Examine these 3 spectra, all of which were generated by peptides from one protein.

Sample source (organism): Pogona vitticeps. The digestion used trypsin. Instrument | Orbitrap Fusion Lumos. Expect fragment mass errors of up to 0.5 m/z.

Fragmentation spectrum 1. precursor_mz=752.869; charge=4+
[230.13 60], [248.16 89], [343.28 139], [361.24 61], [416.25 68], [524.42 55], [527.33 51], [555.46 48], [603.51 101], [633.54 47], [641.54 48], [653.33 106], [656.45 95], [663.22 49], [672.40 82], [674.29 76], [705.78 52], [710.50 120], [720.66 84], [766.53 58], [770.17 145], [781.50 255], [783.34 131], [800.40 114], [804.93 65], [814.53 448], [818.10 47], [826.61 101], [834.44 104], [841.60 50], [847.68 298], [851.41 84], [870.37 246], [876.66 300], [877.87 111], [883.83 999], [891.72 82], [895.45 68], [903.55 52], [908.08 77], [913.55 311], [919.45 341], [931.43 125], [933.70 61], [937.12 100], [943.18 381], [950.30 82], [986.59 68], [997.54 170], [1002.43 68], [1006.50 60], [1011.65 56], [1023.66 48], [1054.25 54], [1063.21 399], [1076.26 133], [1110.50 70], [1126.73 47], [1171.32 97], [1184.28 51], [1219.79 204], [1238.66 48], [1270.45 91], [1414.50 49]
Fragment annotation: 603.51 = y5, 674.29 = y6 +A, 834.44 = y7 +C(+57.02), 997.54 = y8 +Y, 1238.66 = y10 +QI, 891.72 = y14^2+, 1063.21 = y17^2+ +PFV, 1184.28 = y19^2+ +NK, 1219.79 = y20^2+ +A, 851.41 = y21^3+ +L, 883.83 = y22^3+ +P, 248.16 = b2 +C(+57.02)S, 361.24 = b3 +I, 656.45 = y6-H2O, 1054.25 = y17-H2O^2+, 230.13 = b2-H2O, 343.28 = b3-H2O, 950.30 = b16^2+ or y24^3+
ID: C(+57.02)SIPLANKPFVYHNEQIYC(+57.02)APC(+57.02)AKK
Confidence: confident

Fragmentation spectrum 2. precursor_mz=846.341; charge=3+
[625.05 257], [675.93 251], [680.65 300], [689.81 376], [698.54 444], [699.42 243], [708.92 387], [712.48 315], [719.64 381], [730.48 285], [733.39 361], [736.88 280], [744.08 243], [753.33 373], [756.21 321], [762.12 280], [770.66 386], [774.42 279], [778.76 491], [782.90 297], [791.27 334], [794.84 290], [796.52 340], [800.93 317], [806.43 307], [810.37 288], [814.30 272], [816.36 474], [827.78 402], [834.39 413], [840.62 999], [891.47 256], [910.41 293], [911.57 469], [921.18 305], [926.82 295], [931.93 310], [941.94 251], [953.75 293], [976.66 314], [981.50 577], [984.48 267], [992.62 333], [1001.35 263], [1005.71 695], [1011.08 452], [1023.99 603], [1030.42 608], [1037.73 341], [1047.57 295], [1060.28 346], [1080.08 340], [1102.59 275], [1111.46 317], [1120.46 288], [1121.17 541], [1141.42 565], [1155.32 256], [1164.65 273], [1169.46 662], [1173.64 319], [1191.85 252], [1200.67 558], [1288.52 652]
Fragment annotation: 796.52 = y6, 910.41 = y7 +N, 981.50 = y8 +A, 1141.42 = y9 +C(+57.02), 1288.52 = y10 +F, 708.92 = y11^2+ +K, 926.82 = y14^2+ +C(+57.02)FE, 1120.46 = y17^2+ +C(+57.02)VK, 1200.67 = y18^2+ +C(+57.02), 800.93 = y18^3+, 778.76 = b11^2+, 814.30 = b12^2+ +A, 1037.73 = b16^2+, 840.62 = precursor-H2O^3+
ID: HC(+57.02)C(+57.02)VKC(+57.02)FEKFC(+57.02)ANTC(+57.02)AEC(+57.02)R
Confidence: confident

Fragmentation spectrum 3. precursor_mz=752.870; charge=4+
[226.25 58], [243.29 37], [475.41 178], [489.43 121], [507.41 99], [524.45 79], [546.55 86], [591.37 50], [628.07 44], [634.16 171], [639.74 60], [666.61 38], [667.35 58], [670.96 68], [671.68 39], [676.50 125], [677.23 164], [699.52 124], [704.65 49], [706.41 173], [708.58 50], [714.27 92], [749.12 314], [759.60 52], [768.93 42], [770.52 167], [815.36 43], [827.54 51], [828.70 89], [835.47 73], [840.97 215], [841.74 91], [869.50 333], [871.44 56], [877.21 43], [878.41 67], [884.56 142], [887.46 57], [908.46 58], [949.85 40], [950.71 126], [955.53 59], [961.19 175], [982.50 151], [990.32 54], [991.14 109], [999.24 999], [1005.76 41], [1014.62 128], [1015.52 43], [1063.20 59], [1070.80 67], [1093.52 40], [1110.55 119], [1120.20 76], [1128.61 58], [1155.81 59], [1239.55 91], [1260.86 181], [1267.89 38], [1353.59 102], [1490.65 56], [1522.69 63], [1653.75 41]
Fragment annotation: 475.41 = y4, 706.41 = y6 +C(+57.02)A, 869.50 = y7 +Y, 982.50 = y8 +I, 1110.55 = y9 +Q, 1239.55 = y10 +E, 1353.59 = y11 +N, 1490.65 = y12 +H, 1653.75 = y13 +Y, 827.54 = y13^2+, 950.71 = y15^2+ +FV, 999.24 = y16^2+ +P, 1063.20 = y17^2+ +K, 1120.20 = y18^2+ +N, 1155.81 = y19^2+ +A, 1260.86 = y21^2+ +PL, 840.97 = y21^3+, 961.19 = y24^3+ +C(+57.02)SI, 489.43 = b4, 699.52 = b6 +PL, 770.52 = b7 +A, 884.56 = b8 +N, 828.70 = b14^2+, 676.50 = b17^3+ +NEQ, 1070.80 = b18^2+ +I, 714.27 = b18^3+, 1267.89 = b21^2+ +YC(+57.02)A, 1093.52 = y9-NH3, 634.16 = y15^3+ or b16^3+
ID: KC(+57.02)SIPLANKPFVYHNEQIYC(+57.02)APC(+57.02)AK
Confidence: confident

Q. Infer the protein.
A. Four and a half LIM domains protein 1 (FHL1, A0A6J0V5X6).

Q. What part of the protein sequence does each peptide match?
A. HCCVKCFEKFCANTCAECR (42-60), KCSIPLANKPFVYHNEQIYCAPCAK (271-295), CSIPLANKPFVYHNEQIYCAPCAKK (272-296).

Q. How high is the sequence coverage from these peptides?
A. 45 out of 297 residues (15%).